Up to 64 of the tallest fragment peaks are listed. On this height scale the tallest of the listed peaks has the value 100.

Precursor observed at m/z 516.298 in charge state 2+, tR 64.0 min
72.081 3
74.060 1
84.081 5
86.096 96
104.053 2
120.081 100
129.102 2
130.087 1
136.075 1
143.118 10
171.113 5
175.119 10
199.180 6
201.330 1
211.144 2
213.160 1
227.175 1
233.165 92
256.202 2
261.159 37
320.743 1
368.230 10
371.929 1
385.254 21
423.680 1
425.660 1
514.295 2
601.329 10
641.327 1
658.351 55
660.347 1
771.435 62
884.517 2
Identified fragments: 175.12 (y(1) +R); 385.25 (y(3) +PL); 514.30 (y(4) +E); 601.33 (y(5) +S); 658.35 (y(6) +G); 771.44 (y(7) +L); 884.52 (y(8) +L); 261.16 (b(2) +FL); 368.23 (y(3)-NH3); 641.33 (y(6)-NH3); 233.17 (a(2)); 143.12 (LG-CO internal); 171.11 (LG internal); 199.18 (LL-CO internal); 211.14 (PL internal); 227.18 (LL internal); 86.10 (imm L/I); 120.08 (imm F)
Proposed sequence: FLLGSEPLR (99%)
Molecular formula: C48H78N12O13; Theoretical neutral mass: 1030.5811 Da; Matched intensity: 96%; Bonds covered: 7 of 8; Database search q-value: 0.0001; Protein match: Non-peptidase homolog YmxG (ymxG, O25371); Protein's organism: Helicobacter pylori; Measured neutral mass: 1030.581 Da

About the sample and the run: Conditions of this sample: organism: Helicobacter pylori. Digestion of the proteins employed trypsin.